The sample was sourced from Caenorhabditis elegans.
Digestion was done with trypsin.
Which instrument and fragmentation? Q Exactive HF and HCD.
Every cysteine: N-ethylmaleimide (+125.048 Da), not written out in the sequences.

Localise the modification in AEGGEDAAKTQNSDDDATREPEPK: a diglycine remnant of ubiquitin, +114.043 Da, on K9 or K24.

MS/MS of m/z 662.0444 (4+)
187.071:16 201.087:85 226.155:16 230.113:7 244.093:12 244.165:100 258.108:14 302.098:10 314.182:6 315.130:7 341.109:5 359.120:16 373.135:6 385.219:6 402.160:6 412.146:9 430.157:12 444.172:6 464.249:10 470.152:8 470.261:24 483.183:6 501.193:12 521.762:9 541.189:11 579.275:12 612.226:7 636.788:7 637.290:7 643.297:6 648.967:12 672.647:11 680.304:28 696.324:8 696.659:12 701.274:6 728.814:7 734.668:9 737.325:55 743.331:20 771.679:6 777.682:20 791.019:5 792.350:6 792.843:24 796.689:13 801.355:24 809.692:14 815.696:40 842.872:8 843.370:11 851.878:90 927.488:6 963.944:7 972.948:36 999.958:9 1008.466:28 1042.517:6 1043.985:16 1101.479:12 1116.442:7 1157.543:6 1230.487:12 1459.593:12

Site assignment: K9 (AEGGEDAAK(+114.04)TQNSDDDATREPEPK). y2 at 244.165, y12++ at 680.304 and y15++ at 851.878 can be explained by K9 but not by K24.

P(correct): 99%
What each peak is: EG internal = 187.071; b2 = 201.087; y2-H2O = 226.155; a3 = 230.113; EGG internal = 244.093; y2 = 244.165; b3 = 258.108; GED internal = 302.098; AK(+114.04) internal = 314.182; b4 = 315.130; GGED internal = 359.120; EGGE internal = 373.135; AAK(+114.04) internal = 385.219; b5 = 444.172; y8++ = 464.249; y4 = 470.261; y9++ = 521.762; b6-H2O = 541.189; y10++ = 579.275; b7-H2O = 612.226; y11++ = 636.788; y11++ isotope = 637.290; y16+++ = 648.967; y17+++ = 672.647; y12++ = 680.304; y18+++ = 696.324; y18+++ isotope = 696.659; b8 = 701.274; y13-NH3++ = 728.814; y19+++ = 734.668; y13++ = 737.325; y20+++ = 777.682; y14-H2O++ = 792.350; y14-NH3++ = 792.843; y21+++ = 796.689; y14++ = 801.355; y22+++ = 815.696; y15-H2O++ = 842.872; y15-NH3++ = 843.370; y15++ = 851.878; y8 = 927.488; y16-H2O++ = 963.944; y16++ = 972.948; y17-NH3++ = 999.958; y17++ = 1008.466; y9 = 1042.517; y18++ = 1043.985; y10 = 1157.543